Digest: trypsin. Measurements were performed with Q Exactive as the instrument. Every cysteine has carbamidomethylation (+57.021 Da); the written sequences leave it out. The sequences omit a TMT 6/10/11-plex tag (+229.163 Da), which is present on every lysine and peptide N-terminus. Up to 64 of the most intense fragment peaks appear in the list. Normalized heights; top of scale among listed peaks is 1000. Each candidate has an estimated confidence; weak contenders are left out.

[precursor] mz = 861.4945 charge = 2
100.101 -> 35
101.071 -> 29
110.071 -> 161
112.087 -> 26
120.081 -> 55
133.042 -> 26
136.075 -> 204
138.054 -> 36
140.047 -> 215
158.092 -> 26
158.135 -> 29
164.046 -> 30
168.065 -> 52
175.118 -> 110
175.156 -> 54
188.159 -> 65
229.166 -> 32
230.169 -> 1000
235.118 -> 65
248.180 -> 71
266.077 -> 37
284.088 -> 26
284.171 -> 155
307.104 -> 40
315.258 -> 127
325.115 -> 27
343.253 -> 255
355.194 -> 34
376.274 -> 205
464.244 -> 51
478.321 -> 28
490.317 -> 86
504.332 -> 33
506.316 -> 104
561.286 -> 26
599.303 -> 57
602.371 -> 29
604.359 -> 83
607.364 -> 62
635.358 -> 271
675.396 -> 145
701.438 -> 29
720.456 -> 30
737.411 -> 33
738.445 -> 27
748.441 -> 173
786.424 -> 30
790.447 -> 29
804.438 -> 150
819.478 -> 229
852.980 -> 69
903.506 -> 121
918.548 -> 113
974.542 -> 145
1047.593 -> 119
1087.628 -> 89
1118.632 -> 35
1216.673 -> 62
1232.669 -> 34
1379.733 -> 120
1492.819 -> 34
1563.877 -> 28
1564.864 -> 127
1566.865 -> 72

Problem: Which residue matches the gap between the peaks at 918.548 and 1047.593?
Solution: The match is glutamate (E): gap 129.045, residue mass 129.043.

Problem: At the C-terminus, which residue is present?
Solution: Lysine, symbol K.

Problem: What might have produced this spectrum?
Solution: {"LYELAVEANNK": "99%"}

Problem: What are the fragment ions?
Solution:
mz,ion
376.274,y1+
490.317,y2+
604.359,y3+
675.396,y4+
804.438,y5+
903.506,y6+
974.542,y7+
1087.628,y8+
1216.673,y9+
1379.733,y10+
343.253,b1+
506.316,b2+
635.358,b3+
748.441,b4+
819.478,b5+
918.548,b6+
1047.593,b7+
1118.632,b8+
1232.669,b9+
786.424,y5-H2O+
315.258,a1+
478.321,a2+
607.364,a3+
852.980,parent-NH3++
136.075,imm. Y
230.169,tag ion

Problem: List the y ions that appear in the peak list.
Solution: y1, y2, y3, y4, y5, y6, y7, y8, y9 and y10.

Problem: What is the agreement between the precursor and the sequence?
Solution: That is an error of -1.2 ppm, since the calculated m/z is 861.4955.

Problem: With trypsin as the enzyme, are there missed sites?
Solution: No.